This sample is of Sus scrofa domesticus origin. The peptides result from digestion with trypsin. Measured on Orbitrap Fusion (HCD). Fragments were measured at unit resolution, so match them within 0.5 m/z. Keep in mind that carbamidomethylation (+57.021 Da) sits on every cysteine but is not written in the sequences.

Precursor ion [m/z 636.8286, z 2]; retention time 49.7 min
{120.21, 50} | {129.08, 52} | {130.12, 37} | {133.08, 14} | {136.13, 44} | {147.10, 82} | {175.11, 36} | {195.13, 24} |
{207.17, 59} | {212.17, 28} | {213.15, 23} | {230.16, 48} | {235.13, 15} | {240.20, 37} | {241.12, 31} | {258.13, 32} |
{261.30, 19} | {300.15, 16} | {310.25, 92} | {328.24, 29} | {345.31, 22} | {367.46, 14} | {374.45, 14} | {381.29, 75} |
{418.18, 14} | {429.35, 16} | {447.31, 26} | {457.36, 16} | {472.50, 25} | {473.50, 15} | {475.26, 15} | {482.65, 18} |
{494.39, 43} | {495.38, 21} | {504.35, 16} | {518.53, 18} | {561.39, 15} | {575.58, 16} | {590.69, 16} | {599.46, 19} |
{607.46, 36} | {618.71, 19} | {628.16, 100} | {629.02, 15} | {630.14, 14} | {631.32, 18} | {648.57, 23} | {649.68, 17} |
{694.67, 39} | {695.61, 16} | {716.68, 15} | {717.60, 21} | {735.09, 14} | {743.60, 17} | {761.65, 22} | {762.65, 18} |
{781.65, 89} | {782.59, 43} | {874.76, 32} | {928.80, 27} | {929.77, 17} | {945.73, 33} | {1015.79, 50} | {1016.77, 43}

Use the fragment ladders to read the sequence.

Neutral precursor mass: 1271.643 Da, from m/z 636.8286 at charge 2+.

y series, read from the C-terminus, starting from water plus a proton (19.018):
y1 147.10: +128.08 = K/Q
y2 310.25: +163.15 = Y
y3 381.29: +71.04 = A
y4 494.39: +113.10 = L/I
y5 607.46: +113.07 = L/I
y6 694.67: +87.21 = S
y7 781.65: +86.98 = S
y8 928.80: +147.15 = F
y9 1015.79: +86.99 = S
Taking the last y ion from MH+ leaves 256.86 = a gap that could be A + W, or C(+57.02) + P, or E + K/Q, or R + T

For the b series, read from the N-terminus and start from a proton (1.007):
b2 258.13: +257.12 = a gap that could be A + W, or C(+57.02) + P, or E + K/Q, or R + T
b3 345.31: +87.18 = S

These steps get as far as [gap 257.12]SFSSLLAY(K/Q), leaving the gaps open. Read L as L or I.

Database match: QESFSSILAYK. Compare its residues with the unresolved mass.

257.12 Da is QE, whose residues add up to 257.101.
Calculated mass 1271.640 Da; observed 1271.643 Da.

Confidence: 99%
What each peak is: 628.16 p-H2O^2 | 310.25 y2 | 781.65 y7 | 147.10 y1 | 381.29 y3 | 129.08 y1-H2O | 1015.79 y9 | 120.21 F immonium | 230.16 a2 | 136.13 Y immonium | 782.59 y7 M+1 | 494.39 y4 | 694.67 y6 | 240.20 b2-H2O | 607.46 y5 | 258.13 b2 | 328.24 b3-NH3 | 928.80 y8 | 345.31 b3 | 929.77 y8 M+1 | 695.61 y6 M+1 | 561.39 b5-H2O | 475.26 b4-NH3